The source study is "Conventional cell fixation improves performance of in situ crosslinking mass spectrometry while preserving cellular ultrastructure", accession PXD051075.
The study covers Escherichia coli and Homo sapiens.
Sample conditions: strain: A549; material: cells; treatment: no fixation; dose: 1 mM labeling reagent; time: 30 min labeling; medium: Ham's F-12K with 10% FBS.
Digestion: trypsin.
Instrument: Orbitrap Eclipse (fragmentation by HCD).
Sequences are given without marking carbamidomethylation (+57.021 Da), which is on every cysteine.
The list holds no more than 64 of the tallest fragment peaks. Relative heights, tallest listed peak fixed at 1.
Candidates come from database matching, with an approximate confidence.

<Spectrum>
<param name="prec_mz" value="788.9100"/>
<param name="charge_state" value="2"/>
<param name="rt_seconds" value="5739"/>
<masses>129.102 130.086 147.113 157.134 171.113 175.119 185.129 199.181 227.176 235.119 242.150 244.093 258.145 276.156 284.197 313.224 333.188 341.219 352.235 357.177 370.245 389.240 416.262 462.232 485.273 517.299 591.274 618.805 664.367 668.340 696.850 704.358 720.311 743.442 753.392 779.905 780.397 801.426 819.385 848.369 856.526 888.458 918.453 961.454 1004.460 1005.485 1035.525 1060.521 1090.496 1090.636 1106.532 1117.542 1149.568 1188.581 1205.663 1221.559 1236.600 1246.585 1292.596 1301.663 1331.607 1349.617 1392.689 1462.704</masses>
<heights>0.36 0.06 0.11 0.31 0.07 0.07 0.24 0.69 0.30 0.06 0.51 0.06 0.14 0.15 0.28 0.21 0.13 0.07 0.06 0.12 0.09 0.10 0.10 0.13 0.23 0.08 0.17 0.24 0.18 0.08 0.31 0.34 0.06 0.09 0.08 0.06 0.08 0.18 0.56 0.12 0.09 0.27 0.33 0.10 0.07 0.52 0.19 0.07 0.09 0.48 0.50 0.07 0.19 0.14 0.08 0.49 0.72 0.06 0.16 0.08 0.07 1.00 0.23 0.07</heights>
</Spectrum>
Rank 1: ALGVSNFSHFQIEK, confident, 99%
Modified residues: none; Chemical formula: C72H109N19O21; Precursor mass error: +0.6 ppm; Intensity explained: 41%; Bonds covered: 13 of 13
Fragment assignments: 147.11: y1; 276.16: y2; 389.24: y3; 517.30: y4; 664.37: y5; 801.43: y6; 888.46: y7; 1035.53: y8; 1149.57: y9; 1236.60: y10; 618.81: y10²⁺; 668.34: y11²⁺; 1392.69: y12; 696.85: y12²⁺; 753.39: y13²⁺; 185.13: b2; 242.15: b3; 341.22: b4; 1060.52: b10; 1188.58: b11; 1301.66: b12; 129.10: y1-H2O; 130.09: y1-NH3; 258.15: y2-H2O; 157.13: a2; 313.22: a4; 779.91: prec-H2O²⁺; 780.40: prec-NH3²⁺
Probable second peptide in the scan: ILGADTSVDLEETGR, 2+, precursor 788.40. Ions: 175.12: y1; 227.18: b2; 284.20: b3; 333.19: y3; 462.23: y4; 591.27: y5; 704.36: y6; 819.39: y7; 918.45: y8; 1005.49: y9; 1106.53: y10; 1221.56: y11; 1292.60: y12; 1349.62: y13; 1462.70: y14